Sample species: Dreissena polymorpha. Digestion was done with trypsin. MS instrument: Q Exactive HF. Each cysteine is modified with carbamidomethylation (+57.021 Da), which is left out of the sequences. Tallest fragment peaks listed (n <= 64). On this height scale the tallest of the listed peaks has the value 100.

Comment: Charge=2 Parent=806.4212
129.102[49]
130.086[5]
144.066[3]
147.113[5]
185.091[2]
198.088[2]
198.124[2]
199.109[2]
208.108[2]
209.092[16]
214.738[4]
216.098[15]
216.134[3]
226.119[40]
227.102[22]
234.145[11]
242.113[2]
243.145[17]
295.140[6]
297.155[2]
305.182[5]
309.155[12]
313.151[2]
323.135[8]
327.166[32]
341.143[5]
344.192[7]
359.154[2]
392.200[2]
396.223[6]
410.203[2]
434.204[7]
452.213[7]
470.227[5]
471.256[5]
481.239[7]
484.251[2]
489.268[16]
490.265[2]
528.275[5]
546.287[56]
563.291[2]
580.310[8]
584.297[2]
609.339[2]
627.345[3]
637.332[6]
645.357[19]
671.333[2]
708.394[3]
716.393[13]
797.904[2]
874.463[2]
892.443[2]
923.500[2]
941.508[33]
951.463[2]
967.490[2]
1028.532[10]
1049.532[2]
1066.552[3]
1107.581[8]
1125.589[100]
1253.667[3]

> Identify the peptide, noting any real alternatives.
[+42.0106]-TTNKPSPQAVGPSASK - firm

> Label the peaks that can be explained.
147.11 (y1); 234.15 (y2); 305.18 (y3); 489.27 (y5); 546.29 (y6); 645.36 (y7); 716.39 (y8); 941.51 (y10); 471.26 (y10 2+); 1028.53 (y11); 1125.59 (y12); 563.29 (y12 2+); 1253.67 (y13); 627.35 (y13 2+); 144.07 (b1); 359.15 (b3); 584.30 (b5); 671.33 (b6); 967.49 (b9); 484.25 (b9 2+); 1066.55 (b10); 129.10 (y1-H2O); 130.09 (y1-NH3); 216.13 (y2-H2O); 528.28 (y6-H2O); 923.50 (y10-H2O); 1107.58 (y12-H2O); 227.10 (b2-H2O); 341.14 (b3-H2O); 470.23 (b4-NH3); 1049.53 (b10-NH3); 797.90 (parent-NH3 2+); 185.09 (internal-PS); 198.09 (internal-TN-H2O); 198.12 (internal-PQ-CO); 216.10 (internal-TN); 226.12 (internal-PQ); 242.11 (internal-GPS); 243.15 (internal-NK); 295.14 (internal-SPQ-H2O); 297.16 (internal-PQA); 313.15 (internal-SPQ); 344.19 (internal-TNK); 396.22 (internal-PQAV); 410.20 (internal-PSPQ); 481.24 (internal-PSPQA); 580.31 (internal-PSPQAV)

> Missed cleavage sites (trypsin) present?
No site was missed.

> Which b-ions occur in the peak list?
b1, b3, b5, b6, b9 and b10.